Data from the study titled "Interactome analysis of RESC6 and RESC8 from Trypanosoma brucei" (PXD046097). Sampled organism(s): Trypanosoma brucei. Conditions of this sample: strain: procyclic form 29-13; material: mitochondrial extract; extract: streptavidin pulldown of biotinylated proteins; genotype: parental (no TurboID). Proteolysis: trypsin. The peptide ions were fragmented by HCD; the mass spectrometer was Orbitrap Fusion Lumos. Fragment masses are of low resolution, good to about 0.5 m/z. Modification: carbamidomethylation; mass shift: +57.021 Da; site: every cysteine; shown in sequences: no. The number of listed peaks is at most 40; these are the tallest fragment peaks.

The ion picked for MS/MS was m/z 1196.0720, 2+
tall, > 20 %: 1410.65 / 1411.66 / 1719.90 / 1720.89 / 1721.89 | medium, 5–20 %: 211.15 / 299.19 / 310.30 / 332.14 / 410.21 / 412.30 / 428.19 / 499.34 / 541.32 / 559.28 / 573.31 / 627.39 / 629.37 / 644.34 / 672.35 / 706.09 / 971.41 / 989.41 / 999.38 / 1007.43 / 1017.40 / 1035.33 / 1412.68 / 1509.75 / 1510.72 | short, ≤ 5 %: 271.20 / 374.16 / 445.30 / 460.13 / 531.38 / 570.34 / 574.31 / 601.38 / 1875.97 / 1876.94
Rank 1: IMEAAGVPIVPGYYGEDQNPDR [0.90]
Precursor mass error: +3.4 ppm | Share of listed intensity explained: 69% | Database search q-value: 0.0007 | Protein match: 3-methylcrotonyl-CoA carboxylase, putative (Tb08.10K10.840, Q57YQ4) | Location: 132-153 | Species: Trypanosoma brucei | Precursor neutral mass: 2390.129 Da
Annotated peaks: 629.37 y5 | 1410.65 y12 | 706.09 y12²⁺ | 1509.75 y13 | 1719.90 y15 | 1875.97 y17 | 374.16 b3 | 445.30 b4 | 573.31 b6 | 672.35 b7 | 428.19 b4-NH3 | 499.34 b5-NH3 | 644.34 a7 | 574.31 b6 M+1 | 1411.66 y12 M+1 | 1510.72 y13 M+1 | 1720.89 y15 M+1 | 1876.94 y17 M+1